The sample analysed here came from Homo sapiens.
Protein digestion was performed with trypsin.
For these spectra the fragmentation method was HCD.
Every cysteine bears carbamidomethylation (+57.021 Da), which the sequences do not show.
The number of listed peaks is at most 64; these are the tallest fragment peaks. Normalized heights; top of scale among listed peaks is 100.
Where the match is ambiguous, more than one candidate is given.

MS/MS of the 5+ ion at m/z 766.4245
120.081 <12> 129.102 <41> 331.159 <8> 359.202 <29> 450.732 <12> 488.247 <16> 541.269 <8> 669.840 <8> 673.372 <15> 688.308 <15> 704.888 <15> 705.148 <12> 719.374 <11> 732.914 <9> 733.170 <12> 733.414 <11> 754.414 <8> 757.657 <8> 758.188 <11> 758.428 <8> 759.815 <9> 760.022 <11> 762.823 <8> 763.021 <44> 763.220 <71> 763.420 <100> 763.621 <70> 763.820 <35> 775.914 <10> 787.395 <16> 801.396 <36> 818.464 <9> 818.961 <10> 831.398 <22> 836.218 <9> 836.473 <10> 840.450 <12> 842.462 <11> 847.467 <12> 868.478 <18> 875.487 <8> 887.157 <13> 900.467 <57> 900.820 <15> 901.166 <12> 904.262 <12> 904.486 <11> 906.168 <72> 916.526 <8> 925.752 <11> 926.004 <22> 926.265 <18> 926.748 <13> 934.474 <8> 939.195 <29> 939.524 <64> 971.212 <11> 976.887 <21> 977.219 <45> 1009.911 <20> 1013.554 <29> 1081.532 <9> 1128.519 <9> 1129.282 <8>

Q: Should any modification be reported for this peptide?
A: None.

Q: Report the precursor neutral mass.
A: That works out to 3827.086 Da: (m/z − 1.00728) × 5.

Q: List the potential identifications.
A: KSDIDEIVLVGGSTRIPKIQQLVKEFFNGKEPSR
Confidence: secure

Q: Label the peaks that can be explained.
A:
120.081  F immonium
331.159  b3
359.202  y3
450.732  b8 2+
488.247  y4
541.269  y9 2+
669.840  y11 2+
673.372  y6
688.308  b6
719.374  y12 2+
762.823  p-H2O 5+
763.021  p-NH3 5+
763.220  p-NH3 5+ isotope
763.420  p-NH3 5+ 2nd isotope
763.621  p-NH3 5+ 3rd isotope
775.914  y13 2+
787.395  y7
801.396  b7
842.462  b16 2+
887.157  y23 3+
900.467  b8
906.168  y24 3+
916.526  b25 3+
934.474  y8
939.195  y25 3+
939.524  y25 3+ isotope
976.887  y26 3+
977.219  y26 3+ isotope
1009.911  y27 3+
1013.554  b9
1081.532  y9

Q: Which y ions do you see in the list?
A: y3, y4, y6, y7, y8, y9, y11, y12, y13, y23, y24, y25, y26 and y27.

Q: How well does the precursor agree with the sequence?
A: A theoretical m/z of 766.4262 puts the error at -2.2 ppm.

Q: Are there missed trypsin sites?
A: It contains 5, located after K1, R15, K18, K24 and K30.